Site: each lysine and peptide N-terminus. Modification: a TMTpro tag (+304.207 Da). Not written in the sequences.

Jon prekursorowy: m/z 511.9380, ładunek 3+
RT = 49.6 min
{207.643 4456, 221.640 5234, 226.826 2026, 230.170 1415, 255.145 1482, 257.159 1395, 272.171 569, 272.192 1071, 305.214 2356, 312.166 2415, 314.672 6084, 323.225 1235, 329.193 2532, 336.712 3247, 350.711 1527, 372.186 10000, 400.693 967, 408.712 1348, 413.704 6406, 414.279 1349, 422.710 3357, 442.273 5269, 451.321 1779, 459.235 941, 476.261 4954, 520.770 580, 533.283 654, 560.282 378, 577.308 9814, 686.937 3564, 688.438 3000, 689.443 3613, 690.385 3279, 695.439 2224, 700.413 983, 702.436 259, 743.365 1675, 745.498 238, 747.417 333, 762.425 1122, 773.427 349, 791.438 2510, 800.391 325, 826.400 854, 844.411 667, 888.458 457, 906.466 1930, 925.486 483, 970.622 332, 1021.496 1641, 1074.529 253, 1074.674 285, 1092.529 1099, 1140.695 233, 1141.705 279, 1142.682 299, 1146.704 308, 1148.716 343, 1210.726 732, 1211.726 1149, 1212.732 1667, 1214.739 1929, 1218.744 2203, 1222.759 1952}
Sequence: HADN(deam)TLTFGPR
Est. probability: 99%
Runners-up: -
Modifications: deamidation on N4
Monoisotopic mass: 1532.7908 Da
Precursor mass error: +0.9 ppm
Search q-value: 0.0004
Observed mass: 1532.792 Da
Order not fixed by the main ion series: P10-R11
Matched peaks: b1++ 221.640; y2-NH3 255.145; b2++ 257.159; y2 272.171; whole tag 305.214; y3-NH3 312.166; b3++ 314.672; y3 329.193; b4++ 372.186; b5-H2O++ 413.704; a1 414.279; b5++ 422.710; b1 442.273; y4-NH3 459.235; y4 476.261; b7-H2O++ 520.770; y5-NH3 560.282; y5 577.308; b4 743.365; y7-H2O 773.427; y7 791.438; b5-H2O 826.400; b5 844.411; y8-H2O 888.458; y8 906.466; y9 1021.496; y10-H2O 1074.529; y10 1092.529

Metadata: enzyme=trypsin. The measurements were made on Orbitrap Fusion Lumos.